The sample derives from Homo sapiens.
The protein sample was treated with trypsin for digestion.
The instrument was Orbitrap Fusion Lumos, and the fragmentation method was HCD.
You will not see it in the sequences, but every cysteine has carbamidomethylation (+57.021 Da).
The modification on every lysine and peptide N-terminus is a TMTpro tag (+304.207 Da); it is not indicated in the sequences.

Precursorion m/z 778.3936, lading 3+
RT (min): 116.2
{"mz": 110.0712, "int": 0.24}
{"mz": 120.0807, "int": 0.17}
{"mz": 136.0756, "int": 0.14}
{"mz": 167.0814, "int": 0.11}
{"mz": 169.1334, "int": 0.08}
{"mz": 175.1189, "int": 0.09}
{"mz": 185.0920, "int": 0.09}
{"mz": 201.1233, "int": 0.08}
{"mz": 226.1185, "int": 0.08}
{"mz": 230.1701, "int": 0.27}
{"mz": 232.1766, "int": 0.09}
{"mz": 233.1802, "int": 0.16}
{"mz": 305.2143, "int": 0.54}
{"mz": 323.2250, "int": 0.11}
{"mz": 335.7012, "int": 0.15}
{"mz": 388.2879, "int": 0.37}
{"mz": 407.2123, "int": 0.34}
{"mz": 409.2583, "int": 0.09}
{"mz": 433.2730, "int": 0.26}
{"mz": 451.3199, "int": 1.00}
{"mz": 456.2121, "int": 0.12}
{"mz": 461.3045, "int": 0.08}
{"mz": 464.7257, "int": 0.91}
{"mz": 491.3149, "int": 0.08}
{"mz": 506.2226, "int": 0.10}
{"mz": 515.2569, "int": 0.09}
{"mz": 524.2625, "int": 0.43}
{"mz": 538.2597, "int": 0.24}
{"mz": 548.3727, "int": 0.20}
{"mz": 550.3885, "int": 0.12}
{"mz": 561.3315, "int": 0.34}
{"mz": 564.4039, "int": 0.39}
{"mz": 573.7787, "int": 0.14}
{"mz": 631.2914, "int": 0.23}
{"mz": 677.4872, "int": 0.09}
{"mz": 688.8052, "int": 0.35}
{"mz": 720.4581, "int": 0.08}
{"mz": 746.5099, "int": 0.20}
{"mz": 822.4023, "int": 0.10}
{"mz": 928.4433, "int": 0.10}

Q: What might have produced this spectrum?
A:
- QQHDDFADDIS[Phospho]LLK	0.99

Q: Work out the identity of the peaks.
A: 451.32: y1 +K; 564.40: y2 +L; 677.49: y3 +L; 433.27: b1 +Q; 561.33: b2 +Q; 407.21: b4++ +HD; 928.44: b5 +D; 464.73: b5++; 538.26: b6++ +F; 573.78: b7++ +A; 631.29: b8++ +D; 688.81: b9++ +D; 746.51: y4-H3PO4; 456.21: b5-NH3++; 110.07: immonium H; 120.08: immonium F; 305.21: whole tag

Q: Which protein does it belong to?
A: Beta-secretase 1 (BACE1, P56817), residues 488 to 501.

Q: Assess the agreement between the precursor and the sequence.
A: Taking 778.3939 as the calculated m/z, the error equals -0.3 ppm.